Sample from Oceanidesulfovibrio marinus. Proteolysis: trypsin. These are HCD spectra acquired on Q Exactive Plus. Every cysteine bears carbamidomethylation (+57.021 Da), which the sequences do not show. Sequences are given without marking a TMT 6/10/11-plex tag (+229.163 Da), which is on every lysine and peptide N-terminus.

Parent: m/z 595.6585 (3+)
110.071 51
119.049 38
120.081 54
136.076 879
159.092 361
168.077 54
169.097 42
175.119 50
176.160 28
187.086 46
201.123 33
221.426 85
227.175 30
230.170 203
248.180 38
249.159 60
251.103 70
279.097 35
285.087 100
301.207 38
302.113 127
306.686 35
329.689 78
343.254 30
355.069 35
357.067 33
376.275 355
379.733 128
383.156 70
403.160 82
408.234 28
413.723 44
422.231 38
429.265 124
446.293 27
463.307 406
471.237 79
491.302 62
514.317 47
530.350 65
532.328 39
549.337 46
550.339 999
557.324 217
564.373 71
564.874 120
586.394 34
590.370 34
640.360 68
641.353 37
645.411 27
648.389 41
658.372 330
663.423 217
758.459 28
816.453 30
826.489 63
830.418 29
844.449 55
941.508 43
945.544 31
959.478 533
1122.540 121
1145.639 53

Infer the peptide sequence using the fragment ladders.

The precursor is at m/z 595.6585, its charge is 3+, and its neutral mass is 1783.954 Da.

Reading from the C-terminal end, the y series starts at water plus a proton (19.018):
y1 376.275: +357.257 = K(+229.16)
y2 463.307: +87.032 = S
y3 550.339: +87.032 = S
y4 663.423: +113.084 = L/I
y5 826.489: +163.066 = Y
y6 941.508: +115.019 = D
From the end of the y ladder to the whole peptide (MH+): 843.45 = an unread stretch

b ladder as read from the N-terminus, with a proton (1.007) as the base:
b1 301.207: +300.200 = A with the terminal +229.16
b2 429.265: +128.058 = Q
b3 557.324: +128.059 = Q
b4 658.372: +101.048 = T
b5 844.449: +186.077 = W
b6 959.478: +115.029 = D
b7 1122.540: +163.062 = Y

matched_peptide = AQQTWDYLSSK; calculated_mass = 1783.951 Da. The masses do not tell L from I, so that choice is not read from the ladders.

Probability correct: 0.99
Ions assigned: 376.275 (y1), 463.307 (y2), 550.339 (y3), 663.423 (y4), 826.489 (y5), 941.508 (y6), 301.207 (b1), 429.265 (b2), 557.324 (b3), 658.372 (b4), 844.449 (b5), 959.478 (b6), 1122.540 (b7), 532.328 (y3-H2O), 645.411 (y4-H2O), 640.360 (b4-H2O), 816.453 (a5), 201.123 (internal LS), 251.103 (internal DY-CO), 279.097 (internal DY), 302.113 (internal WD), 403.160 (internal TWD), 136.076 (imm. Y), 159.092 (imm. W), 230.170 (tag ion)